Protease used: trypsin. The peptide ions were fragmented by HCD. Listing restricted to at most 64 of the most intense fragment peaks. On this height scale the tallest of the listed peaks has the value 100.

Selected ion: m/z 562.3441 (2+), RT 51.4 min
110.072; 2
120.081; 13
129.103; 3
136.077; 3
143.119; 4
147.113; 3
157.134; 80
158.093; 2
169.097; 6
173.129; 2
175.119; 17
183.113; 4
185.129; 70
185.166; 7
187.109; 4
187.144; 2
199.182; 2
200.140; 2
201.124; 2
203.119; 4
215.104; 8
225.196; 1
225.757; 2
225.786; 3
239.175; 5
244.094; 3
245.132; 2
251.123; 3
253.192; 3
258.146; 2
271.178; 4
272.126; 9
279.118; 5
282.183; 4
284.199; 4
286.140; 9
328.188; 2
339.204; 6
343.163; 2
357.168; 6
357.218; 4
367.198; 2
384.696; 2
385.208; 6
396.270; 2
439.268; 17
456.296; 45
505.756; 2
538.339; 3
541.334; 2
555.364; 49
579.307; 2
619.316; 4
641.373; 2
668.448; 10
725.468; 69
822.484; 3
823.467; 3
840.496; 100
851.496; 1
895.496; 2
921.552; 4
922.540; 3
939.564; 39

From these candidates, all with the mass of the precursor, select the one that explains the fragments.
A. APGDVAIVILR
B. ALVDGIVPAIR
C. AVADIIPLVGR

The answer is B.

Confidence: almost certain
Assigned peaks: {"a2": 157.134, "y1-NH3": 158.093, "PA internal": 169.097, "y1": 175.119, "b2": 185.129, "VD-CO internal": 187.109, "VD internal": 215.104, "y2-NH3": 271.178, "VDG internal": 272.126, "PAI internal": 282.183, "b3": 284.199, "DGI internal": 286.140, "LVD internal": 328.188, "LVDG internal": 385.208, "y4-NH3": 439.268, "y4": 456.296, "y5-NH3": 538.339, "y5": 555.364, "y6": 668.448, "y7": 725.468, "y8-H2O": 822.484, "y8-NH3": 823.467, "y8": 840.496, "y9-H2O": 921.552, "y9-NH3": 922.540, "y9": 939.564}